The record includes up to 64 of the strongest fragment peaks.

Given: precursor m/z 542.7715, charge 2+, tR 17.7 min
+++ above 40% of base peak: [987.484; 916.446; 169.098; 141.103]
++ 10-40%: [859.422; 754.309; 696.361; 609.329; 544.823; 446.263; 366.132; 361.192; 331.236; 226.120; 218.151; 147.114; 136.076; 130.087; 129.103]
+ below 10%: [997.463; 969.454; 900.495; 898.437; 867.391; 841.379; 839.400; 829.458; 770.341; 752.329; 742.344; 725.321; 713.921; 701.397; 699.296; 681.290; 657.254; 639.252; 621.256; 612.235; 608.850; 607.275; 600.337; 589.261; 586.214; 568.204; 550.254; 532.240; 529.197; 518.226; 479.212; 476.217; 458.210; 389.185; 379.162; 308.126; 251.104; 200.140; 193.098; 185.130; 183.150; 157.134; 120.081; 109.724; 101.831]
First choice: PAGYSYDLAK, high
Mods: none
Molecular formula: C50H73N11O16
Share of listed intensity explained: 82%
Bond coverage: 9 of 9
Precursor neutral mass: 1083.528 Da
Peptide ends: one end was not made by the enzyme
Fragment matches: y1-H2O at 129.103, y1-NH3 at 130.087, immonium Y at 136.076, a2 at 141.103, y1 at 147.114, int LA-CO at 157.134, b2 at 169.098, int LA at 185.130, y2-H2O at 200.140, y2 at 218.151, b3 at 226.120, int YS at 251.104, int GYS at 308.126, y3 at 331.236, a4 at 361.192, int SYD at 366.132, int AGYS at 379.162, b4 at 389.185, y4 at 446.263, b5-H2O at 458.210, b5 at 476.217, int YSYD at 529.197, y5 at 609.329, y6 at 696.361, b7 at 754.309, a8 at 839.400, y7 at 859.422, b8 at 867.391, y8-H2O at 898.437, y8 at 916.446, y9 at 987.484

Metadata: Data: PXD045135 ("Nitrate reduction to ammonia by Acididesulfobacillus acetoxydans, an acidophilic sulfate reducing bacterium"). In terms of species, the sample is from Acididesulfobacillus acetoxydans. Sample conditions: strain: DSM 29876; material: cells; medium: anoxic basal medium with glycerol and yeast extract; time: mid-exponential phase; treatment: nitrate as electron acceptor (20 mM nitrate). Protease: trypsin. Which instrument and fragmentation? Orbitrap Exploris 480 and HCD.